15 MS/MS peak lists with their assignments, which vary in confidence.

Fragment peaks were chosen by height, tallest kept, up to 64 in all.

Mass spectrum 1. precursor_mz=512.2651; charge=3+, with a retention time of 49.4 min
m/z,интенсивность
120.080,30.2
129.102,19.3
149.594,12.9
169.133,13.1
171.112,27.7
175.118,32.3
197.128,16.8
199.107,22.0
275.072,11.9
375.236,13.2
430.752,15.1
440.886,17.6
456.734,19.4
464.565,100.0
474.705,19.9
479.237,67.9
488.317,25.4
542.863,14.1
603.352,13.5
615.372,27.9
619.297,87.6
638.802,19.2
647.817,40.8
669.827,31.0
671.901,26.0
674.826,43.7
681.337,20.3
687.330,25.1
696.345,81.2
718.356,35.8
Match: no reliable match

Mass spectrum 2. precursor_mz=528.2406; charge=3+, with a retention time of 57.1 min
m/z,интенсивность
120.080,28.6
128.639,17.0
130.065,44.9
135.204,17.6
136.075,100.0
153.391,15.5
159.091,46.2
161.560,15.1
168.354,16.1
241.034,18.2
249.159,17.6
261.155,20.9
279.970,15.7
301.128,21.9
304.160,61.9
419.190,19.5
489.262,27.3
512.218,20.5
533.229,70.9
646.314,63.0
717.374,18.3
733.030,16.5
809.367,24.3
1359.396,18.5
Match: NWTWWYLNDER
Probability correct: 0.99
Competing matches: n/a
Calculated monoisotopic mass: 1581.7001 Da | Share of listed intensity explained: 55%
Ions assigned: 136.075 is imm Y, 533.229 is y4, 646.314 is y5, 304.160 is y2, 159.091 is imm W, 809.367 is y6, 301.128 is b2, 419.190 is y3

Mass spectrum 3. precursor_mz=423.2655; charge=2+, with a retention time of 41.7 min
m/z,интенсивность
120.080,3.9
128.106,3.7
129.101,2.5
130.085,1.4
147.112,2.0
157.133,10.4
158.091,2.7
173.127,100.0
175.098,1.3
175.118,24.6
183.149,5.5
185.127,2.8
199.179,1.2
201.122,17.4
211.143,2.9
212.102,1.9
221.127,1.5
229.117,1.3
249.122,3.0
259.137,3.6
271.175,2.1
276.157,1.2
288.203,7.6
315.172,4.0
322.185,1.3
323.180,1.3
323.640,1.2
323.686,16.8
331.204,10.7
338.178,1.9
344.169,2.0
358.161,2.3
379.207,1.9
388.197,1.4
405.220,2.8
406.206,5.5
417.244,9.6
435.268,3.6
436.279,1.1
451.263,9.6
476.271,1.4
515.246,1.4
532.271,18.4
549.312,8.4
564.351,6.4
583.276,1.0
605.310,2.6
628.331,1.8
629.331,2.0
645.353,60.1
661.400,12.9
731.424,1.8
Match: ALPLLYR
Probability correct: 0.80
Competing matches: n/a
Ions assigned: 175.118 is y1, 661.400 is y5, 331.204 is y5 2+, 157.133 is a2, 451.263 is y3, 564.351 is y4, 185.127 is b2, 158.091 is y1-NH3, 338.178 is y2

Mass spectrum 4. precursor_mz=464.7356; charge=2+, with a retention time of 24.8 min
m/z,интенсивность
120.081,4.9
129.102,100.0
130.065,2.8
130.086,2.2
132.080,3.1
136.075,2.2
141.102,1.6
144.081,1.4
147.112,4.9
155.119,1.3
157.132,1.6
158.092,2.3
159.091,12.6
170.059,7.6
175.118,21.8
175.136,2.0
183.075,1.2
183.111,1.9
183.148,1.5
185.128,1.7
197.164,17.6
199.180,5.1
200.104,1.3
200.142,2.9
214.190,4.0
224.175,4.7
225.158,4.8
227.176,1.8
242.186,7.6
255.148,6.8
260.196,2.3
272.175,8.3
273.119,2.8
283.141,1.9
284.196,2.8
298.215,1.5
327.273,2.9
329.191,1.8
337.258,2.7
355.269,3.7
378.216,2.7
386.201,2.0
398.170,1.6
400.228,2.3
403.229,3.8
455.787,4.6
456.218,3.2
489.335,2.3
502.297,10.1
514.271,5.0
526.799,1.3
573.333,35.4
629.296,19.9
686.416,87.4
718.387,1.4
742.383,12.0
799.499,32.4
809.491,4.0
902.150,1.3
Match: WLDNAGPR
Probability correct: 0.99
Competing matches: n/a
Calculated monoisotopic mass: 927.4563 Da | Share of listed intensity explained: 18%
Ions assigned: 175.118 is y1, 629.296 is y6, 159.091 is imm W, 742.383 is y7, 255.148 is y2-NH3, 514.271 is y5, 456.218 is parent-NH3 2+, 158.092 is y1-NH3, 400.228 is y4, 329.191 is y3

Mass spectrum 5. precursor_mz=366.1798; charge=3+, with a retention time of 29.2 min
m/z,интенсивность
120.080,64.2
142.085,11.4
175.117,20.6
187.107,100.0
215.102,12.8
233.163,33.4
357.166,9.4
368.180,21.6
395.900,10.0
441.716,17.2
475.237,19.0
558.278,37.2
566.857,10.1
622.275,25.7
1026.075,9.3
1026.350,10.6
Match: DVFIM(+15.99)YHR
Probability correct: 0.95
Competing matches: n/a
Calculated monoisotopic mass: 1095.5172 Da | Share of listed intensity explained: 77%
Ions assigned: 187.107 is a2, 120.080 is imm F, 558.278 is y4-CH4SO, 622.275 is y4, 368.180 is y5 2+, 175.117 is y1, 475.237 is y3, 441.716 is y6 2+, 215.102 is b2

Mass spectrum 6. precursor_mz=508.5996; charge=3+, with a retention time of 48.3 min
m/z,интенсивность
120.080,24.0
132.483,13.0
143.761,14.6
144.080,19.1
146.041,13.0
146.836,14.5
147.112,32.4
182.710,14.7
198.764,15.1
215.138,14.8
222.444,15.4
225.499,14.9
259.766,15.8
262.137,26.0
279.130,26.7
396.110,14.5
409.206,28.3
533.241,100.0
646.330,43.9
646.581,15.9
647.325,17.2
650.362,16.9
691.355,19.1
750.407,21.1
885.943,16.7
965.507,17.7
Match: NRFDLQEIVFDK
Probability correct: 0.95
Competing matches: n/a
Calculated monoisotopic mass: 1522.7780 Da | Share of listed intensity explained: 47%
Ions assigned: 533.241 is b4, 646.330 is b5, 147.112 is y1, 409.206 is y3, 262.137 is y2, 120.080 is imm F, 750.407 is y6

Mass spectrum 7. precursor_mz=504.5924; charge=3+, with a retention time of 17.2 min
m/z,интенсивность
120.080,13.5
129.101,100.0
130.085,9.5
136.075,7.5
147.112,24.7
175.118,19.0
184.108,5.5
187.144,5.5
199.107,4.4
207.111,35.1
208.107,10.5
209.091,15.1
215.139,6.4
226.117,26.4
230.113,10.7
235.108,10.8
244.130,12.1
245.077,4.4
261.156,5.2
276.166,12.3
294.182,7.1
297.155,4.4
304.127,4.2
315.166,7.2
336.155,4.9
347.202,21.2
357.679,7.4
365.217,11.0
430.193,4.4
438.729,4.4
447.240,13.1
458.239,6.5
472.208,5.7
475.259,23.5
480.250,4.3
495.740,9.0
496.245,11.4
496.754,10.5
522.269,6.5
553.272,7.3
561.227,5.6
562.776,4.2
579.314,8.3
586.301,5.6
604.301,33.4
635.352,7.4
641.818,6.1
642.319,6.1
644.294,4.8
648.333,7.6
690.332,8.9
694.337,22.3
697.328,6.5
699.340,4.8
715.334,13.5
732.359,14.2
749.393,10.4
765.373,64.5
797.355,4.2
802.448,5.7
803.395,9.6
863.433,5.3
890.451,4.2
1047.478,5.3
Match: TKGTYASIHSSGFR
Probability correct: 0.80
Competing matches: n/a
Ions assigned: 604.301 is b6-H2O, 175.118 is y1, 120.080 is imm F, 690.332 is y6, 136.075 is imm Y, 553.272 is y5, 642.319 is y12 2+ 13C, 641.818 is y12 2+, 480.250 is b9 2+, 562.776 is y10 2+, 890.451 is y8

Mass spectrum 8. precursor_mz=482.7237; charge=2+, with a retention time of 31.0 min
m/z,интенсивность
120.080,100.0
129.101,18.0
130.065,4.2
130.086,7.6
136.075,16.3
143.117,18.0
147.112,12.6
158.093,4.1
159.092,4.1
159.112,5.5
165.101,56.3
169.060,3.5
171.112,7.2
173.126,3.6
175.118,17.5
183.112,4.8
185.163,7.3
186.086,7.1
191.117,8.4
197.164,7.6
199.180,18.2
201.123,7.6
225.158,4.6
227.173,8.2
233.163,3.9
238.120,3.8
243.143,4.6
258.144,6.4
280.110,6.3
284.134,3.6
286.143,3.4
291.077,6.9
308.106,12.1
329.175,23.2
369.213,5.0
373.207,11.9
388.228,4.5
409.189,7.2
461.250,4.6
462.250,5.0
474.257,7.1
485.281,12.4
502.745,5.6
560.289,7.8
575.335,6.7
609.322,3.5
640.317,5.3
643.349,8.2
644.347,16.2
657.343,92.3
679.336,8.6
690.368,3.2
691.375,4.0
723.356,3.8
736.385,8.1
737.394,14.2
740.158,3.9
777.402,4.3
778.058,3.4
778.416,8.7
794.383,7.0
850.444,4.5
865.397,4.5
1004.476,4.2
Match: no confident match

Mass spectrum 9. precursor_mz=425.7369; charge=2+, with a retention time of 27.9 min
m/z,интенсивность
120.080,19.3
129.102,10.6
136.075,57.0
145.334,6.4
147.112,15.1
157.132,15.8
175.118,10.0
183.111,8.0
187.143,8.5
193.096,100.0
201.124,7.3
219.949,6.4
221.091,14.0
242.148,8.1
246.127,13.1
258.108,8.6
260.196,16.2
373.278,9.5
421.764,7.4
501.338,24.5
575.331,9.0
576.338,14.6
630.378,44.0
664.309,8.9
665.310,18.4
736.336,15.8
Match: GYEGALLK
Probability correct: 0.85
Competing matches: n/a
Calculated monoisotopic mass: 849.4596 Da | Share of listed intensity explained: 65%
Ions assigned: 193.096 is a2, 136.075 is imm Y, 630.378 is y6, 501.338 is y5, 260.196 is y2, 147.112 is y1, 221.091 is b2, 129.102 is y1-H2O, 373.278 is y3, 258.108 is EGA internal, 242.148 is GAL internal

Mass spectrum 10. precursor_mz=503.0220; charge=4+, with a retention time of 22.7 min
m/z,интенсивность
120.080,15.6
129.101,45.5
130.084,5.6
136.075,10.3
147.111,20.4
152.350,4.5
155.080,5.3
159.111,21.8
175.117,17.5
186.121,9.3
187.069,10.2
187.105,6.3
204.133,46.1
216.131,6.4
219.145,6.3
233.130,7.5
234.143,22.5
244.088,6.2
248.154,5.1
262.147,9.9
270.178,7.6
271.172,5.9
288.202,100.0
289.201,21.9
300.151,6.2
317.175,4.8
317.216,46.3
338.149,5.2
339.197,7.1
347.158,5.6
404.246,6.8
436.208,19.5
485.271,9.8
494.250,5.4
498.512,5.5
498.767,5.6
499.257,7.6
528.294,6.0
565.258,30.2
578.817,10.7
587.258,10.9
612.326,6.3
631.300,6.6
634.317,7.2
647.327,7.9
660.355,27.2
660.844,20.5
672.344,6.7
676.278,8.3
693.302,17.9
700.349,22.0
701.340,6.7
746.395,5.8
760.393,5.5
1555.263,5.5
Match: unidentified

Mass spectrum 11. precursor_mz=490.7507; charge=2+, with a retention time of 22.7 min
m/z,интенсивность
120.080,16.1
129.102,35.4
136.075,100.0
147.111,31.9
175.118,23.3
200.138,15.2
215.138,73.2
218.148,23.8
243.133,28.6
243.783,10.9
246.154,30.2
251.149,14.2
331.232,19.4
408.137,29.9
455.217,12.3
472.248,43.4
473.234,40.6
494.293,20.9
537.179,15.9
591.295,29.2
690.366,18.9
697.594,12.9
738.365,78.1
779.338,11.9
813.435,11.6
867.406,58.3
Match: LEDEYIAK
Probability correct: 0.95
Competing matches: n/a
Calculated monoisotopic mass: 979.4862 Da | Share of listed intensity explained: 66%
Ions assigned: 136.075 is imm Y, 738.365 is y6, 215.138 is a2, 867.406 is y7, 129.102 is y1-H2O, 147.111 is y1, 408.137 is DEY internal, 243.133 is b2, 218.148 is y2, 494.293 is y4, 331.232 is y3, 537.179 is EDEY internal, 200.138 is y2-H2O

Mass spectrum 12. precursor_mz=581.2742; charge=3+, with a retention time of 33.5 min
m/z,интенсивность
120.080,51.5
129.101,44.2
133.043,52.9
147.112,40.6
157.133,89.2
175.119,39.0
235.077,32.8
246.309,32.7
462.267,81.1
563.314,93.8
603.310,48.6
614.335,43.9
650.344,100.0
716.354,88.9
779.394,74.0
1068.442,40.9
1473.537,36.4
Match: ALSM(+15.99)LAAC(+57.02)EESTSLSR
Probability correct: 0.90
Competing matches: n/a
Calculated monoisotopic mass: 1740.8022 Da | Share of listed intensity explained: 63%
Ions assigned: 650.344 is y6, 563.314 is y5, 157.133 is a2, 462.267 is y4, 779.394 is y7, 133.043 is imm C(cam), 603.310 is b6, 1068.442 is y9, 175.119 is y1

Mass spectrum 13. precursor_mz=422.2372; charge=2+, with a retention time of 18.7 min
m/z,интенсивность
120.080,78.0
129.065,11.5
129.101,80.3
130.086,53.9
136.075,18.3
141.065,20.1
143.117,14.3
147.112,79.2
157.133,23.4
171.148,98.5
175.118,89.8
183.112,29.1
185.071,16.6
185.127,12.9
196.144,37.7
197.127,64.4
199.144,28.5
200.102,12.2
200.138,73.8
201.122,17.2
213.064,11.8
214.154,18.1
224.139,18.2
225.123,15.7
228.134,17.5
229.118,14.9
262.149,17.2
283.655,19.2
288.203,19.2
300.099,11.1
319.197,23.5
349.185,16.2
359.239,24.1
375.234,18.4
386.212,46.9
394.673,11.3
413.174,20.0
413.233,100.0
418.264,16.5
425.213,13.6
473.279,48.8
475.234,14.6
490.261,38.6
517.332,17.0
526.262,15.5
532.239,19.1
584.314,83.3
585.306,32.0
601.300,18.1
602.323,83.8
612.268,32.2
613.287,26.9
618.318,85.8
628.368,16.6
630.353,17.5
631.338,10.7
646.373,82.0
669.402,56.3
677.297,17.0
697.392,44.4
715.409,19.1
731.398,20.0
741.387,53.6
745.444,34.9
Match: QLENALR
Probability correct: 0.98
Competing matches: n/a
Calculated monoisotopic mass: 842.4610 Da | Share of listed intensity explained: 27%
Ions assigned: 413.233 is parent-H2O 2+, 175.118 is y1, 602.323 is y5, 584.314 is y5-H2O, 473.279 is y4, 697.392 is y6-H2O, 585.306 is y5-NH3, 359.239 is y3, 288.203 is y2, 715.409 is y6, 224.139 is b2-H2O, 214.154 is a2, 225.123 is b2-NH3

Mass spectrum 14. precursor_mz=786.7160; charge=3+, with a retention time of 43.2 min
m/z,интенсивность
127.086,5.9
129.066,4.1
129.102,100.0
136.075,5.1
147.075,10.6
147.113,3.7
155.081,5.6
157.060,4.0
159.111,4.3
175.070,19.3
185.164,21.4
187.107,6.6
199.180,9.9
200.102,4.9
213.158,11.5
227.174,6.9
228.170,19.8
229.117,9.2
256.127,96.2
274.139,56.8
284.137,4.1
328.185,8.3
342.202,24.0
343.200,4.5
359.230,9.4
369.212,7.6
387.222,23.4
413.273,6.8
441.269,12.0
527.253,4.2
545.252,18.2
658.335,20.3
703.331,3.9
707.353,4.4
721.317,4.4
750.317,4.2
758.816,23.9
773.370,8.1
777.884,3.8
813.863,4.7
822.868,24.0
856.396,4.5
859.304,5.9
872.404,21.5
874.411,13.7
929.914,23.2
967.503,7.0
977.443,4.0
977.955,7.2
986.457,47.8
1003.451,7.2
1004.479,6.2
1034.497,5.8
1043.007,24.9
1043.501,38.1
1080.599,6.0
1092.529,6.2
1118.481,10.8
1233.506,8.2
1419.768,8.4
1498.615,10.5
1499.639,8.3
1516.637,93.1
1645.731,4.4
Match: unassigned

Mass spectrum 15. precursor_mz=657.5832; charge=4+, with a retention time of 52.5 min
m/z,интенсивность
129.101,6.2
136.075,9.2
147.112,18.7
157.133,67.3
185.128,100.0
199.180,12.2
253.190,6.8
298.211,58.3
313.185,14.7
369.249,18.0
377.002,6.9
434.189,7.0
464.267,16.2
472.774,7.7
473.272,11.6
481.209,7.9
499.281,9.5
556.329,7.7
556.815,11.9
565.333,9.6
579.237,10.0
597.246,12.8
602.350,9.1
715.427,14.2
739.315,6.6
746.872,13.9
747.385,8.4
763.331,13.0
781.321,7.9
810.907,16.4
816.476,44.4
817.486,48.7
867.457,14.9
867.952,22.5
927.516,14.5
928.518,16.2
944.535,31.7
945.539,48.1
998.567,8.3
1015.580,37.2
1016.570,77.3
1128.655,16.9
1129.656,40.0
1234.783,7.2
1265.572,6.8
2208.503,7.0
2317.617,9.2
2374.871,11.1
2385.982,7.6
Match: none found

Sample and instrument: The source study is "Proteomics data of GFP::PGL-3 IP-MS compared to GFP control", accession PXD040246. The sample originates from Caenorhabditis elegans. Experimental condition: material: embryos; treatment: heat stress (26 °C); extract: GFP-Trap immunoprecipitation. The sample was digested using trypsin. These are HCD spectra acquired on Orbitrap Exploris 480.